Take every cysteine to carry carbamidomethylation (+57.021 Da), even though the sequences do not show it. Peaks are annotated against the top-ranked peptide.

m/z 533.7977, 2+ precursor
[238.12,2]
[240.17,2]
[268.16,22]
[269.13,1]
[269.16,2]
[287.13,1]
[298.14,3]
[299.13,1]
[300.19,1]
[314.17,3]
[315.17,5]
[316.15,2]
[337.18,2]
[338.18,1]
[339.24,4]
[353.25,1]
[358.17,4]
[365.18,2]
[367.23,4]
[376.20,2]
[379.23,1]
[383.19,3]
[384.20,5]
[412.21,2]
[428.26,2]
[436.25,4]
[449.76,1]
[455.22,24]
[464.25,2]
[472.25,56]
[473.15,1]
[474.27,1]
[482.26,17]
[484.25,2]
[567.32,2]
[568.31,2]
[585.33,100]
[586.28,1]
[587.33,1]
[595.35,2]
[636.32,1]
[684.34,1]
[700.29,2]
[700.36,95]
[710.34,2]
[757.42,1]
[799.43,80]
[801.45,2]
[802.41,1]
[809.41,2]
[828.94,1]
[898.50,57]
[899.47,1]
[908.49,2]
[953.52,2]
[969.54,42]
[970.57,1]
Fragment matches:
585.33 y5
700.36 y6
799.43 y7
898.50 y8
472.25 y4
969.54 y9
455.22 y4-NH3
268.16 b3
482.26 b5
339.24 a4
358.17 y3-NH3
367.23 b4
298.14 internal-PAE
314.17 internal-VVD
240.17 a3
568.31 y5-NH3
567.32 y5-H2O
464.25 b5-H2O
287.13 y2-NH3
449.76 y8 2+
ID: PAVVDIPAER
Probability correct: 99%
Modifications: none
Theoretical neutral mass: 1065.5819 Da
Matched intensity: 88%
Organism: Caulobacter vibrioides
Order not shown by the fragments: P7-R10

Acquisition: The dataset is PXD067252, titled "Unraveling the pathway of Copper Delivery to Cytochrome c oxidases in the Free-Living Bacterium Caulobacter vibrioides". Species sampled: Caulobacter vibrioides NA1000. Sample details: strain: NA1000; material: whole cells. Protease used: trypsin. Data acquired on timsTOF Pro.